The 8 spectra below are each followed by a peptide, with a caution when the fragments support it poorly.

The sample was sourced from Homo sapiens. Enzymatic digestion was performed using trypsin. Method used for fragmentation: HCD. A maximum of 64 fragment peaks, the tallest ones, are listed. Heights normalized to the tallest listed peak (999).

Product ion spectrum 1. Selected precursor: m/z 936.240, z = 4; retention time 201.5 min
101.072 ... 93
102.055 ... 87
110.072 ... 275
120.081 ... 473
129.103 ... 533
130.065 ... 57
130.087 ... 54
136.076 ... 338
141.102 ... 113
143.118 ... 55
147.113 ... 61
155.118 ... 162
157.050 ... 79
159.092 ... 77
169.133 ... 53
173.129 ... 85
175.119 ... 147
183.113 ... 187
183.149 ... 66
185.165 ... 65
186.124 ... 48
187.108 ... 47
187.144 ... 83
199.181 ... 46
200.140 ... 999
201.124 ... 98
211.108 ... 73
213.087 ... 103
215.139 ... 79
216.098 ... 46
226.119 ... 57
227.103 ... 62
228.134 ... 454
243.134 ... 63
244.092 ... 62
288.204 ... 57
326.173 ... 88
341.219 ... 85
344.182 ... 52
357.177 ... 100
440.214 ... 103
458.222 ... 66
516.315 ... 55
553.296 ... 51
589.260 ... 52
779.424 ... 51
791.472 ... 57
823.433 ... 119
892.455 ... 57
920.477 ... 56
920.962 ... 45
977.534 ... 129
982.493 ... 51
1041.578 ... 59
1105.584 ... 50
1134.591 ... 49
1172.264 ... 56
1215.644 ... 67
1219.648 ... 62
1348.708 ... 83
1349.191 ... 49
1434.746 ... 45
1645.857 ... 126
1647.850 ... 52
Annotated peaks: 175.119 y1, 516.315 y4, 791.472 y6, 977.534 y8, 1105.584 y9, 553.296 y9(2+), 1219.648 y10, 1645.857 y14, 823.433 y14(2+), 920.477 y16(2+), 1215.644 y21(2+), 228.134 b2, 357.177 b3, 458.222 b4, 211.108 b2-NH3, 440.214 b4-H2O, 200.140 a2, 187.108 int SV, 187.144 int TI-CO, 213.087 int PD, 215.139 int TI, 216.098 int NT, 243.134 int IE, 326.173 int IET-H2O, 341.219 int IIN, 344.182 int IET, 101.072 immonium Q, 102.055 immonium E, 110.072 immonium H, 120.081 immonium F, 136.076 immonium Y
Peptide call: NIETIINTFHQYSVKLGHPDTLNQGEFKELVR at M+1 [60%]; else NIETIINTFHQ(deam)YSVKLGHPDTLNQGEFKELVR [15%]; else NIETIIN(deam)TFHQYSVKLGHPDTLNQGEFKELVR [15%]

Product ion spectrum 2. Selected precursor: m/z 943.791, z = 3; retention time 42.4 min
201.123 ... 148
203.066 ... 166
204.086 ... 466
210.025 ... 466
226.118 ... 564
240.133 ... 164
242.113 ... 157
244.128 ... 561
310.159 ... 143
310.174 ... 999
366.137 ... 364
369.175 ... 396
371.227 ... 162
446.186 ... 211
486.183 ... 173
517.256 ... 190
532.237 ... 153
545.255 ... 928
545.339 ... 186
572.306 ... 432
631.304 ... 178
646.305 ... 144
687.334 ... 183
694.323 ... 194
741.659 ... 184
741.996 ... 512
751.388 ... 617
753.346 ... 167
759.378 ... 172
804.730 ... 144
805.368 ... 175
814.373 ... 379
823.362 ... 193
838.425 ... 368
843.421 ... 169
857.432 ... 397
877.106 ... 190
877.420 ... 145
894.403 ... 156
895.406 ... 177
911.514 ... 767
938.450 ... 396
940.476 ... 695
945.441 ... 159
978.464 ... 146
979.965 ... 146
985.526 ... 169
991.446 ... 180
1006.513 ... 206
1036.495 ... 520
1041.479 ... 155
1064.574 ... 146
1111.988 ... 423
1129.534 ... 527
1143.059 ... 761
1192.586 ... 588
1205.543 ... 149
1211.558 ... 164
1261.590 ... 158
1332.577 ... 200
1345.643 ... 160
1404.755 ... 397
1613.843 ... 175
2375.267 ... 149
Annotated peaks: 310.174 y2, 572.306 y4, 687.334 y5, 843.421 y7, 940.476 y8, 1143.059 y19(2+), 1192.586 y20(2+), 203.066 b2, 446.186 b4, 545.255 b5, 646.305 b6, 759.378 b7, 945.441 b16(2+), 1129.534 b20(2+), 517.256 a5, 369.175 int PGVD, 532.237 int PGVDY, 631.304 int PGVDYV
Peptide call: SDDKVTLEERLDKAC(cam)EPGVDYVYK [90%]

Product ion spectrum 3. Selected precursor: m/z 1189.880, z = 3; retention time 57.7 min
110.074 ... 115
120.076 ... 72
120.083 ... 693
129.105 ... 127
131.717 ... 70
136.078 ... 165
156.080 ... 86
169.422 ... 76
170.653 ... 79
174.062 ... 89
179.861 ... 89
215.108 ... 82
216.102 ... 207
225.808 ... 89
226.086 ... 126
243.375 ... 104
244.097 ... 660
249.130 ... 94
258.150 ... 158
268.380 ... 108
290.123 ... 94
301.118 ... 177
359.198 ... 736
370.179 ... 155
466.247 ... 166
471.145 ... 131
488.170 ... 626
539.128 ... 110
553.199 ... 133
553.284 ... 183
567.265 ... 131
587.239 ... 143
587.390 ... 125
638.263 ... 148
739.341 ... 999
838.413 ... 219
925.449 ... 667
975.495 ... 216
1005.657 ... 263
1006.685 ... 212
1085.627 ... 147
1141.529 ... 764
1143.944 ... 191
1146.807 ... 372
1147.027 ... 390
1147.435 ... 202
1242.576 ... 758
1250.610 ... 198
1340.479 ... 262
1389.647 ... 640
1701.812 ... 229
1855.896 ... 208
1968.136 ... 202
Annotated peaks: 359.198 y3, 553.284 y5, 739.341 y7, 370.179 y7(2+), 838.413 y8, 925.449 y9, 1141.529 y11, 1242.576 y12, 1389.647 y13, 129.105 y1-H2O, 226.086 int GEG-H2O, 244.097 int GEG, 110.074 immonium H, 120.083 immonium F
Peptide call: (carb)-MNGQLNGFHEAFIEEGTFLFTSESVGEGHPDK [90%]

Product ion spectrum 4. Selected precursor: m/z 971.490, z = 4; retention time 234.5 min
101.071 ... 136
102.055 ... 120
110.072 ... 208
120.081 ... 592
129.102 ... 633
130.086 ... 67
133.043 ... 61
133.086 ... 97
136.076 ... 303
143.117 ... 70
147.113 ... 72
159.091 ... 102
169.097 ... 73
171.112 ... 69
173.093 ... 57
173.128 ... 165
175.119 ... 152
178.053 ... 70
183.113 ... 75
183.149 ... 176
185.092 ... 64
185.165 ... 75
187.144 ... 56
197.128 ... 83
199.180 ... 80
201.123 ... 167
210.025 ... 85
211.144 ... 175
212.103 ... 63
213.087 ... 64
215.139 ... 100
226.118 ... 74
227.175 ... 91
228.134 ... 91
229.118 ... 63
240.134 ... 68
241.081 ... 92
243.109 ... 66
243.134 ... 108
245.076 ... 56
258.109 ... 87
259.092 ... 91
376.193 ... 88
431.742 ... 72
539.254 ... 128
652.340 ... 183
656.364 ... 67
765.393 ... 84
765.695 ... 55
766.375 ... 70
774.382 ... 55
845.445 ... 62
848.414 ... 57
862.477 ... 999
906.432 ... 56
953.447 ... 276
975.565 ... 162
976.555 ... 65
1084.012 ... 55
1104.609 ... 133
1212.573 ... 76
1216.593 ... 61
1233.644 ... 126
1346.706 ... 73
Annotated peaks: 175.119 y1, 376.193 y3, 539.254 y4, 652.340 y5, 862.477 y7, 431.742 y7(2+), 975.565 y8, 1104.609 y9, 1233.644 y10, 173.093 b2, 906.432 b8, 848.414 b15(2+), 1084.012 b19(2+), 765.695 b20(3+), 1212.573 b21(2+), 845.445 y7-NH3, 766.375 b14-NH3(2+), 173.128 int TV-CO, 183.113 int TV-H2O, 183.149 int LP-CO, 199.180 int LL-CO, 201.123 int TV, 211.144 int LP, 215.139 int EL-CO, 227.175 int LL, 228.134 int LN, 229.118 int DL, 241.081 int EE-H2O, 243.109 int NQ, 243.134 int EL, 245.076 int ED, 258.109 int QE, 259.092 int EE, 101.071 immonium Q, 102.055 immonium E, 120.081 immonium F, 136.076 immonium Y
Peptide call: TAKAEEEFN(deam)KAQTVFEDLNQELLEELPILYNSR [30%]; else TAKAEEEFNKAQTVFEDLN(deam)QELLEELPILYNSR [30%]; else TAKAEEEFNKAQ(deam)TVFEDLNQELLEELPILYNSR [25%]; else something unlisted [15%]
Positional isomers that this scan does not fully resolve.

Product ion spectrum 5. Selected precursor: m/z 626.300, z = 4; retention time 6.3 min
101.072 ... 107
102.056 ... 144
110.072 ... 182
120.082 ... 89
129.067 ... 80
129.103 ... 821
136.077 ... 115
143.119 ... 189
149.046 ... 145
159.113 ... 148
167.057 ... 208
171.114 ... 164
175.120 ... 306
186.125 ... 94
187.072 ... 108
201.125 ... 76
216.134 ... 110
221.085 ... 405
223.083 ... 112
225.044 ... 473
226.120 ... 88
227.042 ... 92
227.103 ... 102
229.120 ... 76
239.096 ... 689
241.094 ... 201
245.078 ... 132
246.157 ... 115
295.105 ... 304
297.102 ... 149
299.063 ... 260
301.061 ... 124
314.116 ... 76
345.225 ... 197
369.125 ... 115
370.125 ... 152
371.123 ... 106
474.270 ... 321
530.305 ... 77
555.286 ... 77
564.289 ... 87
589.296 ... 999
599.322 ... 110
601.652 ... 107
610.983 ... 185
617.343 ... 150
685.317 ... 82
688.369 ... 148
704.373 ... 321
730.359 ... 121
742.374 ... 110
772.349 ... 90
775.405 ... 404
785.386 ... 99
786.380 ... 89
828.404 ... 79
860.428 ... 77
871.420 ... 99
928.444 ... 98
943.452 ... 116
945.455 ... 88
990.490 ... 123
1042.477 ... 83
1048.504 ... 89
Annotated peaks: 175.120 y1, 246.157 y2, 345.225 y3, 474.270 y4, 589.296 y5, 688.369 y6, 775.405 y7, 990.490 y10, 730.359 y14(2+), 216.134 b2, 229.120 b5(2+), 599.322 b7, 785.386 b9, 1042.477 b11, 786.380 y15-NH3(2+), 101.072 immonium Q, 102.056 immonium E
Peptide call: SKGPSAAGEQEPDKESGASVDEVAR at M+1 [90%]

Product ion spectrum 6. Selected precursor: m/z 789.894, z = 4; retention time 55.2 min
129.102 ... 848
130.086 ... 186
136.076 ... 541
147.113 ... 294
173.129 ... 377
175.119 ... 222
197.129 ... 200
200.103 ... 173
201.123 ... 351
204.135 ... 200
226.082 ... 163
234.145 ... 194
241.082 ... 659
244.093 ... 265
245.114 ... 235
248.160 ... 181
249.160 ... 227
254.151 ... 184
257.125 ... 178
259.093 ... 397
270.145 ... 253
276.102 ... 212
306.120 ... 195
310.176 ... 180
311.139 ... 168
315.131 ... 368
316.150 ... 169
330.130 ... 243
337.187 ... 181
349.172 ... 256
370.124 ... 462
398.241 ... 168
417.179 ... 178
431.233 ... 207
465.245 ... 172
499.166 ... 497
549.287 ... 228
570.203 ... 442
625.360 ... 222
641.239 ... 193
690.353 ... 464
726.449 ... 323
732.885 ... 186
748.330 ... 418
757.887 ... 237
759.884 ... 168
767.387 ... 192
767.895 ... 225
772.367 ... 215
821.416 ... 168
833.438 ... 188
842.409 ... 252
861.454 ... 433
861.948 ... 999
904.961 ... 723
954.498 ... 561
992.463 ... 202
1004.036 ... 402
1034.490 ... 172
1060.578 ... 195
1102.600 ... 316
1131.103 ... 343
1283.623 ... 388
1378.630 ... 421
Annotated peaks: 147.113 y1, 204.135 y2, 1060.578 y9, 861.454 y15(2+), 904.961 y16(2+), 954.498 y17(2+), 1004.036 y18(2+), 241.082 b2, 370.124 b3, 499.166 b4, 570.203 b5, 641.239 b6, 129.102 y1-H2O, 130.086 y1-NH3, 254.151 int GPV, 330.130 int EEA, 136.076 immonium Y
Peptide call: (pyro)-QEEEAAQQGPVVVSPASDYKDKYSHLIGK [90%]

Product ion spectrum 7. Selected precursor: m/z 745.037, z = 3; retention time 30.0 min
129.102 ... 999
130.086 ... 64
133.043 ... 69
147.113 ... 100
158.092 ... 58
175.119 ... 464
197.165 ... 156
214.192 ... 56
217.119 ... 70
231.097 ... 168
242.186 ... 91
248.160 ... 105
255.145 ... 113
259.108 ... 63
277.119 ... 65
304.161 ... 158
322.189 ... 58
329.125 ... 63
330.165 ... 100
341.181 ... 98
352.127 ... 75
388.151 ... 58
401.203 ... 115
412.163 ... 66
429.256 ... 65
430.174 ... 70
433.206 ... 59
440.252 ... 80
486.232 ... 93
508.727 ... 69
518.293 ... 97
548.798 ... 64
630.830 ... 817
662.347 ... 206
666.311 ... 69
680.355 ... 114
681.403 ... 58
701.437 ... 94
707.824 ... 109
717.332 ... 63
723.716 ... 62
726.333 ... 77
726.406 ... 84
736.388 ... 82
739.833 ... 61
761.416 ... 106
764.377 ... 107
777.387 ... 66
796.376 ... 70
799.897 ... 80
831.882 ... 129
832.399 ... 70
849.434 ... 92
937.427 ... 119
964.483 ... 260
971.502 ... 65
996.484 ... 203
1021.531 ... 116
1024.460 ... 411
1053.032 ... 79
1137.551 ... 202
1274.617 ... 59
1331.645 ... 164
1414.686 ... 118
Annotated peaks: 175.119 y1, 304.161 y2, 433.206 y3, 662.347 y5, 777.387 y6, 666.311 y11(2+), 739.833 y12(2+), 796.376 y13(2+), 831.882 y14(2+), 242.186 b2, 548.798 b10(2+), 158.092 y1-NH3, 707.824 y12-CH4SO(2+), 937.427 y16-NH3(2+), 214.192 a2, 133.043 immonium C(cam)
Peptide call: KITEVALM(ox)GHLSC(cam)DTKEER [99%]

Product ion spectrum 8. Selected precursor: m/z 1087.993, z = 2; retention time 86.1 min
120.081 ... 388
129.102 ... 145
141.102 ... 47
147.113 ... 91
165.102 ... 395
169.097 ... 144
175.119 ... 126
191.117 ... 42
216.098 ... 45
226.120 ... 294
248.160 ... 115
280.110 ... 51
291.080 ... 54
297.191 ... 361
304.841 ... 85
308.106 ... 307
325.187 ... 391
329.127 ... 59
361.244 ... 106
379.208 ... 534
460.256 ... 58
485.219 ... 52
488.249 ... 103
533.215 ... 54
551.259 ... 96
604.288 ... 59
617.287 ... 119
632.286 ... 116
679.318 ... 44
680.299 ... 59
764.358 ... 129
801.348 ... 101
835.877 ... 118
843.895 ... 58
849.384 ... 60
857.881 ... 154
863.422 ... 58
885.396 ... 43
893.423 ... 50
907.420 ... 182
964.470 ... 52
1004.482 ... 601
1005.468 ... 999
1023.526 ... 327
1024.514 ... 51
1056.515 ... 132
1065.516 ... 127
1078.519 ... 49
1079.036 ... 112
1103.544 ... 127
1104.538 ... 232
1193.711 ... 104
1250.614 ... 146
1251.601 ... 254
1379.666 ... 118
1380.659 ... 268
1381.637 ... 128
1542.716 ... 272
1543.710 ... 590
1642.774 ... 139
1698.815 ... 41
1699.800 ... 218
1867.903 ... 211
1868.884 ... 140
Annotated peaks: 175.119 y1, 379.208 y3, 551.259 y5, 680.299 y6, 1005.468 y9, 1104.538 y10, 1251.601 y11, 1380.659 y12, 1543.710 y13, 1642.774 y14, 1699.800 y15, 1867.903 y17, 308.106 b2, 533.215 b5, 632.286 b6, 280.110 a2, 604.288 a6, 141.102 int PA-CO, 169.097 int PA, 226.120 int PAG, 325.187 int PAGV, 329.127 int C(cam)PA, 488.249 int PAGVY, 120.081 immonium F
Peptide call: FC(cam)PAGVYEFVPVEQ(deam)GDGFR [99%]